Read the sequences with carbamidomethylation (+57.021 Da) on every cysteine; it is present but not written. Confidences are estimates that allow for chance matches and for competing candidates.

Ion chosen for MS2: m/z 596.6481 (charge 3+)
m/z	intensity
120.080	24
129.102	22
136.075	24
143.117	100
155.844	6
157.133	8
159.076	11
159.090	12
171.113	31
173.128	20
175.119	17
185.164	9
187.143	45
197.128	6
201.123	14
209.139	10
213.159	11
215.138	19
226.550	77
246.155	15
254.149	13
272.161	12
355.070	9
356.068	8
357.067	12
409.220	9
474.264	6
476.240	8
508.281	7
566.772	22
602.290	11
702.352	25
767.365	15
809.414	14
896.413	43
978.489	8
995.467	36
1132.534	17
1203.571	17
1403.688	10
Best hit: GITISIAHVEYQTEAR - almost certain, 99%
Modified residues: none
Formula: C78H126N22O26
Theoretical neutral mass: 1786.9214 Da
Error: +0.6 ppm
Matched intensity: 69%
Backbone bonds with an ion: 11 of 15
Stretches of unproven order: G1-I2, S5-I6, Y11-Q12, T13-E14
Fragment annotation:
136.075,imm(Y)
143.117,a2+
171.113,b2+
173.128,internal IS-CO
175.119,y1+
187.143,internal IT-CO
197.128,internal IT-H2O
201.123,internal IS
215.138,internal IT
246.155,y2+
254.149,b3-H2O+
272.161,b3+
409.220,internal SIAH
476.240,y4+
566.772,y9++
602.290,y10++
702.352,y12++
767.365,y6+
809.414,y14++
896.413,y7+
995.467,y8+
1132.534,y9+
1203.571,y10+
1403.688,y12+

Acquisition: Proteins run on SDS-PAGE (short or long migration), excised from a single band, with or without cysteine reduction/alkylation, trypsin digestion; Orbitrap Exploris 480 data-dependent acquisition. Experimental condition: material: tomb wall material. The protease here was trypsin. Instrument: Orbitrap Exploris 480 (fragmentation by HCD).